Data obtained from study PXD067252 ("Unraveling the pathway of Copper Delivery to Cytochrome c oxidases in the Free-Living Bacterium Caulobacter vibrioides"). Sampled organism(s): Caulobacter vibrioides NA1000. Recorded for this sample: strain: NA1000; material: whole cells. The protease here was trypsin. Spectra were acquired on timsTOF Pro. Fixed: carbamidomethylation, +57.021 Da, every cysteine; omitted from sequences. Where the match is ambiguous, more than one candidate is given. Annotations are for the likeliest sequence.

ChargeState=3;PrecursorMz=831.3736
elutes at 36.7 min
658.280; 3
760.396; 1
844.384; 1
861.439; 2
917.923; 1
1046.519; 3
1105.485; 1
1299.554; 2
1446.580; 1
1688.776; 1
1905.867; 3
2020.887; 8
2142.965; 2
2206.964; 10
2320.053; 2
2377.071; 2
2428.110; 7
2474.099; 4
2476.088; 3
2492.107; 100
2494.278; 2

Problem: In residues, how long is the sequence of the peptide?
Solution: A total of 22 residues.

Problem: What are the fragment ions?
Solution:
760.396  y7
861.439  y8 +T
1046.519  y10 +GQ
844.384  y15^2
917.923  y16^2 +F
1905.867  y17 +A
2020.887  y18 +D
2206.964  y19 +W
2320.053  y20 +L
2377.071  y21 +G
658.280  b6
1299.554  b11
1446.580  b12 +M(+15.99)
2142.965  y19-64
2492.107  prec

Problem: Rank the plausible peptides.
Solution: DGLWDAFHGYHM(+15.99)GQTAENIASR 99%